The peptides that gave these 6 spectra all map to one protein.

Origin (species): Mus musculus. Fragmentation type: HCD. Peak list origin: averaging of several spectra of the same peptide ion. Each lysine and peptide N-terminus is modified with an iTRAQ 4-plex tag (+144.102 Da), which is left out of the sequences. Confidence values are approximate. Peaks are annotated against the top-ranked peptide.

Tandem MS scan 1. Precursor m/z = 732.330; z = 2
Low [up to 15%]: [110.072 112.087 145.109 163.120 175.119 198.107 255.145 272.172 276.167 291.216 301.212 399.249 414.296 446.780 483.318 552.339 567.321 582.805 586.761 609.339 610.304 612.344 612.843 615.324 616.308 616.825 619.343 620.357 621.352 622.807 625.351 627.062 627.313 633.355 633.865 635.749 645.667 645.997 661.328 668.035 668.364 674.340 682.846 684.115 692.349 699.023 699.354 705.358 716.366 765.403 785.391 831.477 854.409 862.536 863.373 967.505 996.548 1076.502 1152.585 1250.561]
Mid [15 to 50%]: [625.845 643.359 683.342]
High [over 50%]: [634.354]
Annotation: [(175.119, "y(1)"), (272.172, "y(2)"), (615.324, "y(6)"), (716.366, "y(7)"), (301.212, "b(1)"), (414.296, "b(2)"), (255.145, "y(2)-NH3"), (785.391, "y(8)-H3PO4"), (483.318, "b(3)-H3PO4"), (683.342, "precursor-H3PO4++"), (112.087, "imm R-NH3"), (145.109, "whole tag")]
Matches:
1) RLS(+79.97)S(+79.97)TGGQTPR	fairly high, 95%

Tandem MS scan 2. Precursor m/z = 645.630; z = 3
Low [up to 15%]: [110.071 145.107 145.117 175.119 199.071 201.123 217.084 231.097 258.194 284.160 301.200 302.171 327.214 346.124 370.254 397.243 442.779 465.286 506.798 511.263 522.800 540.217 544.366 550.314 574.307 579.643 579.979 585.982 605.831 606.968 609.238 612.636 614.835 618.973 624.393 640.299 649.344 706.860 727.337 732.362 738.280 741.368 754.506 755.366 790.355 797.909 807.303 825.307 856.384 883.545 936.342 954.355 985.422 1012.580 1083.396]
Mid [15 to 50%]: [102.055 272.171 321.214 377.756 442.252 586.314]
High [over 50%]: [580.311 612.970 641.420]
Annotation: [(175.119, "y(1)"), (272.171, "y(2)"), (544.366, "y(3)"), (641.420, "y(4)"), (321.214, "y(4)++"), (754.506, "y(5)"), (377.756, "y(5)++"), (883.545, "y(6)"), (1012.580, "y(7)"), (506.798, "y(7)++"), (550.314, "y(8)++"), (614.835, "y(9)++"), (258.194, "b(1)"), (540.217, "b(3)"), (624.393, "y(4)-NH3"), (605.831, "y(9)-H2O++"), (649.344, "y(10)-H3PO4++"), (706.860, "y(11)-H3PO4++"), (790.355, "y(12)-H3PO4++"), (327.214, "b(2)-H3PO4"), (609.238, "b(4)-H3PO4"), (738.280, "b(5)-H3PO4"), (825.307, "b(6)-H3PO4"), (954.355, "b(7)-H3PO4"), (1083.396, "b(8)-H3PO4"), (612.970, "precursor-H3PO4+++"), (199.071, "internal ES-H2O"), (217.084, "internal ES"), (346.124, "internal ESE"), (370.254, "internal PK"), (102.055, "imm E"), (145.107, "whole tag")]
Matches:
1) IS(+79.97)DS(+79.97)ESEELPKPR	fairly high, 95%

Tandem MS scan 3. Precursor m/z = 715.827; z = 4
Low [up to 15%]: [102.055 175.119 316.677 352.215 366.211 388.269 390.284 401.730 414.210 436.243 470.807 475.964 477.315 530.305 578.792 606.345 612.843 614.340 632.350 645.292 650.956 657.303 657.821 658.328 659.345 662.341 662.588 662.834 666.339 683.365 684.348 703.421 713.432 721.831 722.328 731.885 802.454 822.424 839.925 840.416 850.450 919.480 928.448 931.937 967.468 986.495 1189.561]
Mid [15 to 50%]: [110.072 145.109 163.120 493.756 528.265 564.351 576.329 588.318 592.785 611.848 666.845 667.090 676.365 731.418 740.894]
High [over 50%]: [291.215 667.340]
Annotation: [(291.215, "y(1)"), (390.284, "y(2)"), (477.315, "y(3)"), (564.351, "y(4)"), (822.424, "y(6)"), (576.329, "y(8)++"), (611.848, "y(9)++"), (676.365, "y(10)++"), (740.894, "y(11)++"), (632.350, "b(4)"), (316.677, "b(4)++"), (731.418, "b(5)"), (366.211, "b(5)++"), (802.454, "b(6)"), (401.730, "b(6)++"), (731.885, "y(11)-H2O++"), (839.925, "y(13)-H3PO4++"), (614.340, "b(4)-H2O"), (436.243, "b(7)-H3PO4++"), (986.495, "b(8)-H3PO4"), (493.756, "b(8)-H3PO4++"), (703.421, "a(5)"), (530.305, "internal EAGK"), (588.318, "internal GKEE"), (102.055, "imm E"), (145.109, "whole tag"), (840.416, "y(13)-H3PO4++ isotope")]
Matches:
1) RETTVAS(+79.97)DS(+79.97)EEEAGKEESSVK	high, 99%

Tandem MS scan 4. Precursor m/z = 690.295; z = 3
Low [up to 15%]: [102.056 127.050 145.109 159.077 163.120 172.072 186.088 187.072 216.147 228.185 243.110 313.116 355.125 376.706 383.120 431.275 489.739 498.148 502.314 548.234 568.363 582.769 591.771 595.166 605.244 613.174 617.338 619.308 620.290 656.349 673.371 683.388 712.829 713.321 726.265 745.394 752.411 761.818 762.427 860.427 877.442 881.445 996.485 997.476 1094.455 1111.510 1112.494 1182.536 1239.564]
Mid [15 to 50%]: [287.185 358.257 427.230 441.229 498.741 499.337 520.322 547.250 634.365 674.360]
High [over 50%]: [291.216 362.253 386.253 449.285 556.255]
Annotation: [(291.216, "y(1)"), (362.253, "y(2)"), (449.285, "y(3)"), (520.322, "y(4)"), (634.365, "y(5)"), (762.427, "y(7)"), (216.147, "b(1)"), (287.185, "b(2)"), (386.253, "b(3)"), (499.337, "b(4)"), (431.275, "y(3)-H2O"), (502.314, "y(4)-H2O"), (617.338, "y(5)-NH3"), (673.371, "y(6)-H2O"), (674.360, "y(6)-NH3"), (745.394, "y(7)-NH3"), (860.427, "y(8)-NH3"), (568.363, "b(5)-H3PO4"), (683.388, "b(6)-H3PO4"), (1094.455, "b(9)-H3PO4"), (358.257, "a(3)"), (159.077, "internal AS"), (172.072, "internal GN"), (186.088, "internal NA"), (187.072, "internal DA"), (243.110, "internal AGN"), (102.056, "imm E"), (145.109, "whole tag")]
Matches:
1) AAVLS(+79.97)DS(+79.97)EDDAGNASAK	high, 99%

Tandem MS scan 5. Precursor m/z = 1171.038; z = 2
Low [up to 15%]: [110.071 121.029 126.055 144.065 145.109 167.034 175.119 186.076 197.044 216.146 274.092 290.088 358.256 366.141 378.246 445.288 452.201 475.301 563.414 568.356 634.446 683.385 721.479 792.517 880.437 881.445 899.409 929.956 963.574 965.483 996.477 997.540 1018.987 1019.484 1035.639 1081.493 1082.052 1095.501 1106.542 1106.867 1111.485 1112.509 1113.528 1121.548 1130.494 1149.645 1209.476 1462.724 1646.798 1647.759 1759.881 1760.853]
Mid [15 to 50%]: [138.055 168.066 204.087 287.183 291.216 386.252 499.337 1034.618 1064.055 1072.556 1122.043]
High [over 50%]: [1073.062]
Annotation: [(291.216, "y(1)"), (563.414, "y(2)"), (634.446, "y(3)"), (721.479, "y(4)"), (792.517, "y(5)"), (963.574, "y(7)"), (1034.618, "y(8)"), (1149.645, "y(9)"), (216.146, "b(1)"), (287.183, "b(2)"), (386.252, "b(3)"), (499.337, "b(4)"), (1462.724, "y(12)-H3PO4"), (568.356, "b(5)-H3PO4"), (683.385, "b(6)-H3PO4"), (1209.476, "b(10)-H3PO4"), (358.256, "a(3)"), (1122.043, "precursor-H3PO4++"), (145.109, "whole tag")]
Matches:
1) AAVLS(+79.97)DS(+79.97)EDDAGNASAKK	high, 99%

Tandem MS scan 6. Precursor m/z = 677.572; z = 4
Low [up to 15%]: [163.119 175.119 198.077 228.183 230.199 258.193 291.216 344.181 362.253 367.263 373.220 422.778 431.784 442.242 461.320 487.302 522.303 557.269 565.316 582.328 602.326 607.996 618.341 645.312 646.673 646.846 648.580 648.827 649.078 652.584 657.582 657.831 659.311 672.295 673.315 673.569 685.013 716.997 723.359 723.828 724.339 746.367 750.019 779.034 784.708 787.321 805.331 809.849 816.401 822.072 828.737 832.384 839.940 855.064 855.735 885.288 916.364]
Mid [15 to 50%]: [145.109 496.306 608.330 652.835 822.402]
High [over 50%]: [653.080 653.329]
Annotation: [(291.216, "y(1)"), (362.253, "y(2)"), (461.320, "y(3)"), (367.263, "y(4)++"), (431.784, "y(5)++"), (496.306, "y(6)++"), (582.328, "y(8)++"), (646.846, "y(9)++"), (522.303, "y(10)+++"), (565.316, "y(11)+++"), (608.330, "y(12)+++"), (646.673, "y(13)+++"), (685.013, "y(14)+++"), (723.359, "y(15)+++"), (258.193, "b(1)"), (373.220, "b(2)"), (422.778, "y(5)-H2O++"), (487.302, "y(6)-H2O++"), (442.242, "b(3)-H3PO4"), (557.269, "b(4)-H3PO4"), (672.295, "b(5)-H3PO4"), (787.321, "b(6)-H3PO4"), (916.364, "b(7)-H3PO4"), (659.311, "b(9)-H3PO4++"), (723.828, "b(10)-H3PO4++"), (809.849, "b(12)-H3PO4++"), (230.199, "a(1)"), (653.080, "precursor-H3PO4++++"), (673.315, "precursor-NH3++++"), (145.109, "whole tag"), (653.329, "precursor-H3PO4++++ isotope"), (673.569, "precursor-NH3++++ isotope"), (724.339, "b(10)-H3PO4++ isotope")]
Matches:
1) IDS(+79.97)DDDEEKEGDEEKVAK	high, 99%

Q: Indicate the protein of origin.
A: Protein IWS1 homolog (Iws1, Q8C1D8).

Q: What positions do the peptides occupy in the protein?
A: ISDSESEELPKPR (182-194), IDSDDDEEKEGDEEKVAK (319-336), AAVLSDSEDDAGNASAK (339-355), AAVLSDSEDDAGNASAKK (339-356), RETTVASDSEEEAGKEESSVK (378-398), RLSSTGGQTPR (664-674).

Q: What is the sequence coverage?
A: 81/766 residues (11%).